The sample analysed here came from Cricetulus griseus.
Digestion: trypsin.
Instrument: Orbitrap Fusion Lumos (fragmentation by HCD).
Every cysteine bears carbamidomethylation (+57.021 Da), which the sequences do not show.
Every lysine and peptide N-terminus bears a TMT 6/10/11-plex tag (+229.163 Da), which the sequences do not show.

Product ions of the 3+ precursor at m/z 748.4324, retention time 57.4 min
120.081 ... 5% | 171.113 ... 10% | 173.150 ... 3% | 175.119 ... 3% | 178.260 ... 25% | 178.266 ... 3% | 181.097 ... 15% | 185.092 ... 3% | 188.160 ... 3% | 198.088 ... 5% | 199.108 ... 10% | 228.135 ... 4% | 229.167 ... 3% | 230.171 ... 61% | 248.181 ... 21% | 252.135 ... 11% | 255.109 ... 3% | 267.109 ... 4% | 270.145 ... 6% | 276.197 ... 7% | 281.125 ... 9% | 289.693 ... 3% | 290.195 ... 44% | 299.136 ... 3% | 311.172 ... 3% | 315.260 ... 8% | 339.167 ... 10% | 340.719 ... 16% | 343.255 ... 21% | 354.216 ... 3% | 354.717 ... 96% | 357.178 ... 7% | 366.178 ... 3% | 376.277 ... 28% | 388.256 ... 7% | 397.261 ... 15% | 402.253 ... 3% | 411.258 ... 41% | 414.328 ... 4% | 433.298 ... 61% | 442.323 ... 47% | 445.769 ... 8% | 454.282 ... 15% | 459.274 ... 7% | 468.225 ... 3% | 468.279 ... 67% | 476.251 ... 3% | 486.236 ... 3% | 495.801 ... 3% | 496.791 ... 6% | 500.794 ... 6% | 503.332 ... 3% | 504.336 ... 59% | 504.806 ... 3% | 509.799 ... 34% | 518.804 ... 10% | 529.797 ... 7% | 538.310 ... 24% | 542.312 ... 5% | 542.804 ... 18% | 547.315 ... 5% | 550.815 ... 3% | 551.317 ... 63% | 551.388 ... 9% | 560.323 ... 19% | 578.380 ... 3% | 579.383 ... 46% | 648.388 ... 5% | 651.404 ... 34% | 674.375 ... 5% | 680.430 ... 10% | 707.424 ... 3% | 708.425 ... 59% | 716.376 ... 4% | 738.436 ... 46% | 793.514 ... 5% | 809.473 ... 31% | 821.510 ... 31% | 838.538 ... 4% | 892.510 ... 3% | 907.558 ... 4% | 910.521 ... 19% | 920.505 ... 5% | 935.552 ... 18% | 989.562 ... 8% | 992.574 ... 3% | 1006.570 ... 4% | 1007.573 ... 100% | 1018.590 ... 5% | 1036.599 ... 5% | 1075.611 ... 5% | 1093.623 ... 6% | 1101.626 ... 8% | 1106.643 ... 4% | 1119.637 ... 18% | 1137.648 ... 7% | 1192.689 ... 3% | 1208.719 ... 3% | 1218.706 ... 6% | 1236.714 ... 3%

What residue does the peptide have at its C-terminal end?
That is lysine (K).

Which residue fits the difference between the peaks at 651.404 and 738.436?
Subtraction gives 87.032, which matches the residue mass of serine (S) (87.032).

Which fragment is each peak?
376.277 -> y1 +K, 433.298 -> y2 +G, 504.336 -> y3 +A, 651.404 -> y4 +F, 738.436 -> y5 +S, 809.473 -> y6 +A, 910.521 -> y7 +T, 1007.573 -> y8 +P, 1106.643 -> y9 +V, 343.255 -> b1 +I, 442.323 -> b2 +V, 579.383 -> b3 +H, 290.195 -> b3^2, 708.425 -> b4 +E, 354.717 -> b4^2, 821.510 -> b5 +L, 411.258 -> b5^2, 935.552 -> b6 +N, 468.279 -> b6^2, 1036.599 -> b7 +T, 518.804 -> b7^2, 1137.648 -> b8 +T, 1236.714 -> b9 +V, 892.510 -> y7-H2O, 989.562 -> y8-H2O, 402.253 -> b5-H2O^2, 459.274 -> b6-H2O^2, 1018.590 -> b7-H2O, 509.799 -> b7-H2O^2, 1119.637 -> b8-H2O, 560.323 -> b8-H2O^2, 1218.706 -> b9-H2O, 315.260 -> a1, 414.328 -> a2, 551.388 -> a3, 680.430 -> a4, 793.514 -> a5, 907.558 -> a6, 1208.719 -> a9, 171.113 -> int PT-CO, 181.097 -> int PT-H2O, 199.108 -> int PT, 228.135 -> int LN, 252.135 -> int PTA-H2O, 267.109 -> int HE, 270.145 -> int PTA, 339.167 -> int ELN-H2O, 357.178 -> int ELN, 366.178 -> int VHE, 120.081 -> imm(F), 230.171 -> intact tag

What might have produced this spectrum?
- IVHELNTTVPTASFAGK (high)

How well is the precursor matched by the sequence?
Referenced to the computed m/z of 748.4315, the error is +1.2 ppm.

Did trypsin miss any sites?
The peptide contains none.

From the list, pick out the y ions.
y1, y2, y3, y4, y5, y6, y7, y8 and y9.

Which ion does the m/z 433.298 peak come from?
The identity of the m/z 433.298 peak is y2: the last 2 residues (GK), charge 1+.